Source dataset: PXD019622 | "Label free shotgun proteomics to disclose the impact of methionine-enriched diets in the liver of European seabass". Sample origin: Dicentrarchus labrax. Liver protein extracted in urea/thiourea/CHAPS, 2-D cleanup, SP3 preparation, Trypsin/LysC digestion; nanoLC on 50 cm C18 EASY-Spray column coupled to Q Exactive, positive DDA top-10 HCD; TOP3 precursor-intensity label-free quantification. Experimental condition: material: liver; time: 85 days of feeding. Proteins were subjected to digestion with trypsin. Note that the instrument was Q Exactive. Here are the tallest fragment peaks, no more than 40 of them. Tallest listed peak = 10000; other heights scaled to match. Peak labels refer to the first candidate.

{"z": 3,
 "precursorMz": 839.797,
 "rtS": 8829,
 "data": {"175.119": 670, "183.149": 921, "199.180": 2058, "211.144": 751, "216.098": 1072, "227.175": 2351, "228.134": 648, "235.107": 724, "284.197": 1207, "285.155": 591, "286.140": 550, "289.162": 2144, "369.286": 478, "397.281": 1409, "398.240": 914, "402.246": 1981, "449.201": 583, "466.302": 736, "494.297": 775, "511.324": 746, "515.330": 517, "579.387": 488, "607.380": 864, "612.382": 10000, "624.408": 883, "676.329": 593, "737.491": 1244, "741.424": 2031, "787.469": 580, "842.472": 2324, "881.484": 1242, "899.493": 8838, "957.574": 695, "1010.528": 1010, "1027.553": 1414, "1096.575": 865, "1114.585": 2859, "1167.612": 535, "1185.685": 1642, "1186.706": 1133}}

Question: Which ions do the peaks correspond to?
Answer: [(175.119, "y1"), (183.149, "internal PI-CO"), (199.180, "a2"), (211.144, "internal PI"), (216.098, "internal SQ"), (227.175, "b2"), (228.134, "internal LN"), (284.197, "internal LLG"), (285.155, "internal GLN"), (286.140, "internal GLD"), (289.162, "y3"), (369.286, "a4"), (397.281, "b4"), (398.240, "internal LGLN"), (402.246, "y4"), (449.201, "internal YGLD"), (515.330, "y5"), (607.380, "b6-NH3"), (612.382, "y6"), (624.408, "b6"), (737.491, "b7"), (741.424, "y7"), (842.472, "y8"), (881.484, "y9-H2O"), (899.493, "y9"), (957.574, "b9"), (1010.528, "y10-NH3"), (1027.553, "y10"), (1096.575, "y11-H2O"), (1114.585, "y11"), (1167.612, "y12-H2O"), (1185.685, "b11")]

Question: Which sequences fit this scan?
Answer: ILLGLNLYGLDFASQGTEPILGGR, probability 98%